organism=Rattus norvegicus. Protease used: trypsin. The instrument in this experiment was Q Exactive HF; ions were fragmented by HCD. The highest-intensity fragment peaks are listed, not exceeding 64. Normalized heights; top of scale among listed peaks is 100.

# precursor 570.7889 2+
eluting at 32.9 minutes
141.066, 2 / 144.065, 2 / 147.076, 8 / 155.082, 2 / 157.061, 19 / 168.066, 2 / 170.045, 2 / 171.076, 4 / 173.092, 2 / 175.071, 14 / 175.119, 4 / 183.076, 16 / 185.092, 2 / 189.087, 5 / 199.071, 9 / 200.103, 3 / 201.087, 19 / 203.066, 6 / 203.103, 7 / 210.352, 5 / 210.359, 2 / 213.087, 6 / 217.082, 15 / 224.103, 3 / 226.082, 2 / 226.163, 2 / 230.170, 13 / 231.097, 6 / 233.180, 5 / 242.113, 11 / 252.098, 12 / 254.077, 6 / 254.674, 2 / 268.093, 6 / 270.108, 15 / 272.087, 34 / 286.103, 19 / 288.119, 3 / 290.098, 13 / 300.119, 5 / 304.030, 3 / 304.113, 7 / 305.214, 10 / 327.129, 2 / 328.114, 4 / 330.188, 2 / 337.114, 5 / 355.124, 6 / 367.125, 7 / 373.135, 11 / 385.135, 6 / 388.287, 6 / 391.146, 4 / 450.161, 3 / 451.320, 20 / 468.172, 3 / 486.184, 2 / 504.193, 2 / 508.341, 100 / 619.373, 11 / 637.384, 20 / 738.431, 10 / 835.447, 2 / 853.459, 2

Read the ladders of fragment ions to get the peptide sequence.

In neutral form, the 2+ precursor at m/z 570.7889 has a mass of 1139.563 Da.

Here is the y series, read from the C-terminus and starting from water plus a proton (19.018):
y1 451.320: +432.302 = K(+304.21)
y2 508.341: +57.021 = G
y3 637.384: +129.043 = E
y4 738.431: +101.047 = T
y5 853.459: +115.028 = D
Mass difference, last y ion to MH+: 287.11 = a gap (could be T + W, in either order)

The b ladder begins at 1.007 (a proton) and is read from the N-terminus:
b2 201.087: +200.080 = a gap (could be A + E, in either order)
b3 288.119: +87.032 = S
b5 504.193: +216.074 = a gap (could be D + T, or E + S, in either order)
Gap between the last b ion and the whole peptide (MH+, less water): 618.37 = a gap (could be K(+304.21) + W, in either order)

Putting the steps together: (200.080 Da)SDTEGK(tmtpro). This is not a full sequence.

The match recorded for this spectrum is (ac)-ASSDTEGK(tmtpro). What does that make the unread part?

The gap of 200.080 is (ac)-AS, calculated 200.080.
The peptide's calculated mass is 1139.563 Da.

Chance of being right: 0.99
Labelled peaks:
m/z 147.076: int. SS-CO
m/z 157.061: int. SS-H2O
m/z 173.092: a2
m/z 175.071: int. SS
m/z 183.076: b2-H2O
m/z 189.087: int. DT-CO
m/z 199.071: int. DT-H2O
m/z 201.087: b2
m/z 203.066: int. SD
m/z 203.103: int. TE-CO
m/z 213.087: int. TE-H2O
m/z 217.082: int. DT
m/z 231.097: int. TE
m/z 270.108: b3-H2O
m/z 272.087: int. SSD-H2O
m/z 286.103: int. SDT-H2O
m/z 288.119: b3
m/z 290.098: int. SSD
m/z 304.113: int. SDT
m/z 305.214: tag ion
m/z 385.135: b4-H2O
m/z 391.146: int. SSDT
m/z 451.320: y1
m/z 486.184: b5-H2O
m/z 504.193: b5
m/z 508.341: y2
m/z 619.373: y3-H2O
m/z 637.384: y3
m/z 738.431: y4
m/z 835.447: y5-H2O
m/z 853.459: y5